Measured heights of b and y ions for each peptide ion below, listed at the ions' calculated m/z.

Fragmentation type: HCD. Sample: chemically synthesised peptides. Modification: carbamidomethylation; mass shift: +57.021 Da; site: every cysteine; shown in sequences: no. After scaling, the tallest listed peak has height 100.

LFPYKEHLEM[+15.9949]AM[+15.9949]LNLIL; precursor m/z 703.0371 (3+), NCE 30
132.102 = 36 y1
245.186 = 53 y2
261.160 = 72 b2
325.189 = 50 b5^2+
688.339 = 81 b11^2+
761.857 = 68 b12^2+
778.413 = 8 b6
818.399 = 31 b13^2+
875.421 = 100 b14^2+
915.472 = 14 b7
931.963 = 39 b15^2+
1028.556 = 11 b8
1304.634 = 10 b10

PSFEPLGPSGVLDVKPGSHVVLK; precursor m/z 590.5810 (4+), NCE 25
147.113 = 2 y1
185.092 = 5 b2
260.197 = 2 y2
332.160 = 2 b3
359.265 = 1 y3
393.568 = 1 y11^3+
418.753 = 13 y8^2+
431.263 = 7 y12^3+
458.334 = 1 y4
461.203 = 37 b4
464.285 = 4 y13^3+
482.801 = 3 y9^2+
483.293 = 6 y14^3+
532.335 = 19 y10^2+
544.654 = 100 y16^3+
558.256 = 32 b5
563.661 = 70 y17^3+
589.848 = 22 y11^2+
601.356 = 1 y18^3+
633.707 = 17 y19^3+
646.390 = 45 y12^2+
667.686 = 1 b20^3+
671.340 = 26 b6
676.721 = 1 y20^3+
695.924 = 9 y13^2+
724.435 = 27 y14^2+
728.361 = 36 b7
739.446 = 1 y7
767.951 = 23 y15^2+
816.478 = 23 y16^2+
836.499 = 19 y8
844.988 = 32 y17^2+
901.530 = 1 y18^2+
912.446 = 1 b9
950.057 = 1 y19^2+
951.491 = 1 b19^2+
964.594 = 1 y9
969.468 = 6 b10
1063.662 = 1 y10
1068.536 = 3 b11

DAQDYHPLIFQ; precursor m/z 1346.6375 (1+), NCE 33
147.076 = 6 y1
187.071 = 3 b2
294.145 = 15 y2
315.130 = 10 b3
407.229 = 5 y3
430.157 = 45 b4
520.313 = 2 y4
593.220 = 26 b5
617.366 = 39 y5
730.279 = 100 b6
754.425 = 11 y6
827.332 = 17 b7
917.488 = 5 y7
940.416 = 35 b8
1032.515 = 2 y8
1053.500 = 30 b9
1160.573 = 1 y9
1200.568 = 10 b10
1231.611 = 2 y10